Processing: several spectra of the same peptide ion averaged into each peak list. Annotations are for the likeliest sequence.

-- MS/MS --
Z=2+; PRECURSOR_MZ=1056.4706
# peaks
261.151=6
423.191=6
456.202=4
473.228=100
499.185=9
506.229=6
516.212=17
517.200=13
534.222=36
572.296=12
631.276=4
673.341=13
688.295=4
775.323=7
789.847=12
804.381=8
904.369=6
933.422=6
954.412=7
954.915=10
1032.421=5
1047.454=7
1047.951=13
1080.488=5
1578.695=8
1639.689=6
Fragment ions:
y2: 261.15
y4-NH3: 456.20
y4: 473.23
a6: 506.23
b6-H2O: 516.21
b6-NH3: 517.20
b6: 534.22
y5: 572.30
b7: 631.28
y6: 673.34
b8: 688.30
b9: 775.32
y14++: 789.85
y7: 804.38
b10: 904.37
y8: 933.42
y18++: 954.41
y18++ iso1: 954.92
b11: 1032.42
parent-H2O++: 1047.45
parent-NH3++: 1047.95
y9: 1080.49
y14: 1578.70
b16: 1639.69
Putative peptide: GFGSGQPGSEQFEMTVPDNK
Conf.: confident, 99%
Modified residues: none
Chemical formula: C90H134N24O33S
Explained intensity: 95%
Bond coverage: 13 of 19
Order not shown by the fragments: G1-F2, G3-Q6, P17-D18, N19-K20

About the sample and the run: The analysed material came from Zea mays. Acquired with CID fragmentation.